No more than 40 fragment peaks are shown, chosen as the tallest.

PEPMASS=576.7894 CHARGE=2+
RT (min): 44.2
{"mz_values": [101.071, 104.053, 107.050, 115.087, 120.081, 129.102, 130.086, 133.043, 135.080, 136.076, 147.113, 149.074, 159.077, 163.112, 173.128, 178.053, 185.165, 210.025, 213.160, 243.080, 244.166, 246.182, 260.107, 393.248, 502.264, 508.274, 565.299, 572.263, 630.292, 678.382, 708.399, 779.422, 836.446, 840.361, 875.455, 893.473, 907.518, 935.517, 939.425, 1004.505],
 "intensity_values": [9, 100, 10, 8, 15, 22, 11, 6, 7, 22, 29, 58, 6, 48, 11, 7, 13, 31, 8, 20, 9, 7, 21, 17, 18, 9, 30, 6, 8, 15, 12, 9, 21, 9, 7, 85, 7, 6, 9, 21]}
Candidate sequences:
  MQGGTLGDFVK (confidence 0.99)
Theoretical neutral mass: 1151.5645 Da; Explained intensity: 62%; Cleavages seen: 9 of 10; Order taken from the database: M1-Q2
Identified fragments: 147.11 = y1, 246.18 = y2, 393.25 = y3, 508.27 = y4, 565.30 = y5, 678.38 = y6, 779.42 = y7, 836.45 = y8, 893.47 = y9, 260.11 = b2, 129.10 = y1-H2O, 130.09 = y1-NH3, 875.46 = y9-H2O, 1004.51 = y10-NH3, 502.26 = y10-H2O++, 243.08 = b2-NH3, 159.08 = int. GT, 101.07 = immonium Q, 104.05 = immonium M, 120.08 = immonium F

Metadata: Enzymatic digestion was performed using trypsin. Instrument = Q Exactive; fragmentation = HCD.